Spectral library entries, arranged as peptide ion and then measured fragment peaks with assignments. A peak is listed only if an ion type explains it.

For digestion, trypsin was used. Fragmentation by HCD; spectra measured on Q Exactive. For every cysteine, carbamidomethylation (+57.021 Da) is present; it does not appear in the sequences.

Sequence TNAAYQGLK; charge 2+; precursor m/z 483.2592
74.0611 59% <a1>,
84.0454 26% <immonium Q-NH3>,
84.0818 45% <immonium K-NH3>,
86.0974 100% <immonium L/I>,
87.0562 11% <immonium N>,
101.0719 19% <immonium Q>,
129.1030 80% <y1-H2O>,
130.0870 18% <y1-NH3>,
136.0763 26% <immonium Y>,
147.1135 40% <y1>,
199.0725 13% <b2-NH3>,
216.0989 69% <b2>,
270.1098 10% <b3-NH3>,
287.1361 22% <b3>,
317.2198 19% <y3>,
341.1466 9% <b4-NH3>,
445.2800 9% <y4>,
608.3441 58% <y5>,
679.3801 38% <y6>,
750.4188 56% <y7>
Probability correct: 99%